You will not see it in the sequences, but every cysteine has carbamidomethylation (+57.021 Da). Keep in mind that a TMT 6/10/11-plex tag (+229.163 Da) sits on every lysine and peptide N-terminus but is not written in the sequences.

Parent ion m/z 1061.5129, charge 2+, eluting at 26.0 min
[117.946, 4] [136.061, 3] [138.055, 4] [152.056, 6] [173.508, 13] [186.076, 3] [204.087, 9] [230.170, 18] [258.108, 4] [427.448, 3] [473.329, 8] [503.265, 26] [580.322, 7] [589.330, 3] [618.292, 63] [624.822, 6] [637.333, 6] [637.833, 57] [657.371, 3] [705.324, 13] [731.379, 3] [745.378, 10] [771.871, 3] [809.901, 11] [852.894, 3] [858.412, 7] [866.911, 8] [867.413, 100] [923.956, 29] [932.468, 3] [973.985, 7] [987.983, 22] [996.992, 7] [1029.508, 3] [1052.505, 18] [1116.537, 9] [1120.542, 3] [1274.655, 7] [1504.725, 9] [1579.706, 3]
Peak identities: 1504.725 = y11; 503.265 = b3 +GTD; 618.292 = b4 +D; 705.324 = b5 +S; 580.322 = b7^2+ +PK; 1274.655 = b8 +D; 637.833 = b8^2+; 745.378 = b10^2+ +SQ; 809.901 = b11^2+ +E; 867.413 = b12^2+ +D; 923.956 = b13^2+ +L; 987.983 = b14^2+ +Q; 258.108 = y2-H2O; 858.412 = b12-H2O^2+; 1052.505 = precursor-H2O^2+; 657.371 = internal DSPK; 230.170 = whole tag
Candidates:
  GTDDSPKDSQEDLQE (0.99)
Modifications: only the fixed ones | Molecular formula: C81[13C]8H142N20[15N]2O37 | Precursor error: -0.1 ppm | Intensity explained: 77% | Cleavages seen: 10 of 14 | Precursor neutral mass: 2121.011 Da | Specificity: one end was not made by the enzyme | Stretches of unproven order: G1-D3, P6-K7, S9-Q10

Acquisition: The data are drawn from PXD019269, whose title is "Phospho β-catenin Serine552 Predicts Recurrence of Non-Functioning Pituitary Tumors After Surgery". The sample under study is from Homo sapiens. Sample details: material: pituitary tumour tissue; clinical group: non-functioning pituitary tumour; extract: TiO2 phosphopeptide enrichment; tmt channels: non-invasive/non-recurrent (126), invasive (127, 129), recurrent (130); fraction: bRPLC fraction 5. Enzyme used for proteolysis: trypsin. Instrument used: LTQ Orbitrap. Fragmentation used: HCD.